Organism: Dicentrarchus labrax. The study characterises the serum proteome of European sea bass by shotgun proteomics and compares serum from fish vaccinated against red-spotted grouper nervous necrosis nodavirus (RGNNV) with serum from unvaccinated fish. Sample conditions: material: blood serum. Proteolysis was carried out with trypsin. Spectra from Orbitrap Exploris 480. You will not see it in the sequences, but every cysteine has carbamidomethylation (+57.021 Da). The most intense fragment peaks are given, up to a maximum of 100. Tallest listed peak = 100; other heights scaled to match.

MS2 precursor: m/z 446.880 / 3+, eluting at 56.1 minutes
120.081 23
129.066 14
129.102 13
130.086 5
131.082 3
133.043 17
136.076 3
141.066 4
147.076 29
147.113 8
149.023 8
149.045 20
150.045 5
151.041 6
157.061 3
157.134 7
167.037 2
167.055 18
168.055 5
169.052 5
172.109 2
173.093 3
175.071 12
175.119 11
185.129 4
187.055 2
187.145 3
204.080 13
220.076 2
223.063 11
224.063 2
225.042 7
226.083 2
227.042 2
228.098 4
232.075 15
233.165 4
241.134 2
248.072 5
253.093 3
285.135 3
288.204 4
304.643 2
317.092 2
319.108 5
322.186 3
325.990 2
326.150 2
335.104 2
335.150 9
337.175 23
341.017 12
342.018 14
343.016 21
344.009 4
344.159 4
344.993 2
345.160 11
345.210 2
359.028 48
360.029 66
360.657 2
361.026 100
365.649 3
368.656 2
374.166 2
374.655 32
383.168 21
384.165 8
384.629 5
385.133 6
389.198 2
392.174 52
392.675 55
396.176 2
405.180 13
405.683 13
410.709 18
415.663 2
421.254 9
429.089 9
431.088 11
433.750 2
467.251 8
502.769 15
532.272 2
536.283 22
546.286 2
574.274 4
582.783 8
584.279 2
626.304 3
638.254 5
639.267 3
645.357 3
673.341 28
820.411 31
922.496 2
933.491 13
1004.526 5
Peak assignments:
imm(F): 120.081
imm(C(cam)): 133.043
a2: 147.076
b2-H2O: 157.061
b2: 175.071
y1: 175.119
b3-H2O: 317.092
internal SCA: 319.108
y2: 322.186
b3: 335.104
y5 2+: 337.175
internal CAL: 345.160
y6 2+: 410.709
y3: 421.254
y7 2+: 467.251
y8 2+: 502.769
y4: 536.283
y9-NH3 2+: 574.274
y9 2+: 582.783
y10 2+: 626.304
y5: 673.341
y6: 820.411
y7: 933.491
y8: 1004.526
ID: SSCALFHDVFR
Posterior probability: 99%
Alternative assignments: nothing close
Modifications: only the fixed ones
Elemental formula: C59H87N17O17S
Share of listed intensity explained: 29%
Bond coverage: 10 of 10
Order taken from the database: none